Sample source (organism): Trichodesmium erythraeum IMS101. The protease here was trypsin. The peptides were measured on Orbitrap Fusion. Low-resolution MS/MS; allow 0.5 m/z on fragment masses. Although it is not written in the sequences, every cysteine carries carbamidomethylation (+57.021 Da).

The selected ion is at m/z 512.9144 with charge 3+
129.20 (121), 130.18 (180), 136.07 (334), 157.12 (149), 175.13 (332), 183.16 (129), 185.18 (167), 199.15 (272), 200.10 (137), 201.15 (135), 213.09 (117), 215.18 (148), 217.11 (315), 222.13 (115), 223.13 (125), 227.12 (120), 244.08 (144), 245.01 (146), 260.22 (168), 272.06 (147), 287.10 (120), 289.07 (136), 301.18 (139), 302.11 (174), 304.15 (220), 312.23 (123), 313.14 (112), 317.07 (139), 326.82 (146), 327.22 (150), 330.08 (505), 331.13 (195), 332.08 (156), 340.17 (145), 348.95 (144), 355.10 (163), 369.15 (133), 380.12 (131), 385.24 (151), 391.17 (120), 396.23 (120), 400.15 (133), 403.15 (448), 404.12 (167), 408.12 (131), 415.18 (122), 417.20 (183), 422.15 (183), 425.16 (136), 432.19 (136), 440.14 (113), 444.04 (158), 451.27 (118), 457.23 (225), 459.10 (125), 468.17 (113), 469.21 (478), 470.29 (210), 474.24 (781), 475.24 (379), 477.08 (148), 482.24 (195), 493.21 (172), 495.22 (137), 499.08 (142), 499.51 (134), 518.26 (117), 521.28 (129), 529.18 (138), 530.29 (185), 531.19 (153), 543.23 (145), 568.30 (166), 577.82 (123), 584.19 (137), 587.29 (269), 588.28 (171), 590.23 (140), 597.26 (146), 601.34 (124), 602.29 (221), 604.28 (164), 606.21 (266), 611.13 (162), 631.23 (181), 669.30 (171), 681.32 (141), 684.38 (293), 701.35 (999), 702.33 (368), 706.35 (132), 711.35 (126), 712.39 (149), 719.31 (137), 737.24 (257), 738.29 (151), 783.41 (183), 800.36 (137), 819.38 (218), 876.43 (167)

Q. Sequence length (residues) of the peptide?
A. Residue count: 13.

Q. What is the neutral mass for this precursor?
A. 1535.721 Da [(m/z − 1.00728) × 3].

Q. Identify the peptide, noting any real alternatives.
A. DEYSELVNIANNR (almost certain, 99%)

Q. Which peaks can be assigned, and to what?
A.
y1 +R	175.13
y2 +N	289.07
y3 +N	403.15
y4 +A	474.24
y5 +I	587.29
y6 +N	701.35
y7 +V	800.36
y12^2	711.35
b2 +DE	245.01
b3 +Y	408.12
b4 +S	495.22
b6 +EL	737.24
b6^2	369.15
y1-H2O	157.12
y2-NH3	272.06
b5-H2O	606.21
a2	217.11
a3	380.12
y8^2 or y4-NH3	457.23
Y immonium	136.07
y3 13C	404.12
y6 13C	702.33
b6 13C	738.29

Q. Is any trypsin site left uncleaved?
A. No.

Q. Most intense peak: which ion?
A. The m/z 701.35 peak is y6, meaning the last 6 residues (NIANNR), charge 1+.

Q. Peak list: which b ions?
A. b2, b3, b4 and b6.

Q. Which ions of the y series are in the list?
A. y1, y2, y3, y4, y5, y6, y7 and y12.